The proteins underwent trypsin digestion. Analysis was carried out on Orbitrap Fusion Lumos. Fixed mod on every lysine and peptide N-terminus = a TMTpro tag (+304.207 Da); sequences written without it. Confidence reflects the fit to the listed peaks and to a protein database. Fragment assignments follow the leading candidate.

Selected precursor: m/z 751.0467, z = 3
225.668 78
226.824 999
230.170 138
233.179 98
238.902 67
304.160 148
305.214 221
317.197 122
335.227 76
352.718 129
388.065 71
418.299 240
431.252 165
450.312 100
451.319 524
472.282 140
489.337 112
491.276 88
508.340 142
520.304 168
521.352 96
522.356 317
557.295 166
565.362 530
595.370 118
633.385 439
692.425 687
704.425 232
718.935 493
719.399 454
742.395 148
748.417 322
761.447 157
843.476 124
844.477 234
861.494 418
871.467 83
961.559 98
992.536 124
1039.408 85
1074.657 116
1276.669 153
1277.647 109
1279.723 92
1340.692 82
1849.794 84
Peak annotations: 451.319 is y1 +K, 508.340 is y2 +G, 595.370 is y3 +S, 692.425 is y4 +P, 418.299 is b1 +I, 489.337 is b2 +A, 633.385 is b4 +GS, 748.417 is b5 +D, 861.494 is b6 +I, 992.536 is b7 +M, 843.476 is b6-18, 305.214 is cleaved tag
Match: IAGSDIMM[+15.9949]SDAM[+15.9949]PSGK, 0.95
Modified residues: oxidation on M8 and oxidation on M12 | Monoisotopic mass: 2250.1191 Da | Share of listed intensity explained: 35% | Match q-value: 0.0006 | Order taken from the database: G3-S4, M8-M12